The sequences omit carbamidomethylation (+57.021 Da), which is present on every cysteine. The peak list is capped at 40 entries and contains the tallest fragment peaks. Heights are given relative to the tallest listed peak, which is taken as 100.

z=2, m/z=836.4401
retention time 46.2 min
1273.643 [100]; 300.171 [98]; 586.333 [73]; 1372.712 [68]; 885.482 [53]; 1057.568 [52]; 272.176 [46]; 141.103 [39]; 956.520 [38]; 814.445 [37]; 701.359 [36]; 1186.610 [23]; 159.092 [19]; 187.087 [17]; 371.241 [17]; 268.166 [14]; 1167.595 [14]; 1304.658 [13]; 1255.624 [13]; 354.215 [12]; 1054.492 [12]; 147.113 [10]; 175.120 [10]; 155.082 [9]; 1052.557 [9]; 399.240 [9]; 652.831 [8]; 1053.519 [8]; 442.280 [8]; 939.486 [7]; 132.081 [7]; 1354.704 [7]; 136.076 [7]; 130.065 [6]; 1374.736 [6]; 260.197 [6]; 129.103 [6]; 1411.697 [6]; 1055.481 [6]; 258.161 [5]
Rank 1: LWVSETAALDGSAPVR (0.99)
Modified residues: none | Calculated mass: 1670.8628 Da | Share of listed intensity explained: 79% | Backbone bonds with an ion: 12 of 15 | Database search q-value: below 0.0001 | Measured neutral mass: 1670.866 Da | Residues whose order the peaks leave open: L1-W2, G11-S12, P14-V15
Assignments: 159.092 [imm W] | 175.120 [y1] | 268.166 [APV internal] | 272.176 [a2] | 300.171 [b2] | 354.215 [y3-NH3] | 371.241 [y3] | 399.240 [b3] | 442.280 [y4] | 586.333 [y6] | 701.359 [y7] | 814.445 [y8] | 885.482 [y9] | 939.486 [y10-NH3] | 956.520 [y10] | 1057.568 [y11] | 1186.610 [y12] | 1255.624 [y13-H2O] | 1273.643 [y13] | 1354.704 [y14-H2O] | 1372.712 [y14]

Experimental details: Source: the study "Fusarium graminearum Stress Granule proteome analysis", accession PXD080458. Source species: Fusarium graminearum. Stress granule-enriched fraction separated by SDS-PAGE; bands excised and trypsin digested; EASY-nLC-1000 with PepMap C18, 90 min gradient; Q Exactive, positive mode, data-dependent top-10 HCD. Sample conditions: extract: stress granule-enriched fraction. Digested with trypsin. Recorded on Q Exactive.